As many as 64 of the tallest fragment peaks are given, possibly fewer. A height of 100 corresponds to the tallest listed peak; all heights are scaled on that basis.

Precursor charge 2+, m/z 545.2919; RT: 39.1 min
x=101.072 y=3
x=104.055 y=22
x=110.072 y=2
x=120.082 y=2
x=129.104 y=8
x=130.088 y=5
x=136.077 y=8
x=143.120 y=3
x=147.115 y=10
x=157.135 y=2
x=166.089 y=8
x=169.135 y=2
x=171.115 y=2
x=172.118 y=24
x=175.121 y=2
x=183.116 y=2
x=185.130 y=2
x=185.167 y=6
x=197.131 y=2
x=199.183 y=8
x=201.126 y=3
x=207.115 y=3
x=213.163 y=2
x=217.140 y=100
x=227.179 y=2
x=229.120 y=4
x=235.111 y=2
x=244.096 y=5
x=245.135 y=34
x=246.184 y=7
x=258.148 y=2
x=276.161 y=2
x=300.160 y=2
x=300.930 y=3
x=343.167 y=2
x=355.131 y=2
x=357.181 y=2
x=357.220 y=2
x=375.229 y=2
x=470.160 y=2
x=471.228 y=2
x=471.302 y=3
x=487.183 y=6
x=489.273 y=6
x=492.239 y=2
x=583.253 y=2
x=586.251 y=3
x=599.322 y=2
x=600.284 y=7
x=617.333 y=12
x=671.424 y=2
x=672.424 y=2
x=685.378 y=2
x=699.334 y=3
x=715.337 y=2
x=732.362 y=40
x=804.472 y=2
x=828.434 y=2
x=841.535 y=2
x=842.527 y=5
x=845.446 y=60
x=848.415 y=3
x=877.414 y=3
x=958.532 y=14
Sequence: MLIDQNEVK
Certainty: 99%
Could also be: none found
Intensity explained: 74%
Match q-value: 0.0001
Fragment annotation: 217.140 = a2 | 845.446 = y7 | 732.362 = y6 | 245.135 = b2 | 104.055 = Imm-M | 958.532 = y8 | 617.333 = y5 | 147.115 = y1 | 129.104 = y1-H2O | 199.183 = internal LI-CO | 246.184 = y2 | 487.183 = internal DQNE | 489.273 = y4 | 244.096 = internal DQ | 130.088 = y1-NH3 | 229.120 = internal ID | 201.126 = internal ID-CO | 101.072 = Imm-Q | 599.322 = y5-H2O | 375.229 = y3 | 715.337 = y6-NH3 | 227.179 = internal LI | 357.181 = internal IDQ | 343.167 = internal NEV | 471.228 = internal IDQN | 357.220 = y3-H2O

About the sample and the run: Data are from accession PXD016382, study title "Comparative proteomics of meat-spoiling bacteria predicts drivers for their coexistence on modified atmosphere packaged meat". Sample conditions: material: bacterial cells; medium: meat simulation medium; time: exponential growth phase. Proteolysis was carried out with trypsin. Which instrument and fragmentation? Q Exactive HF-X and HCD.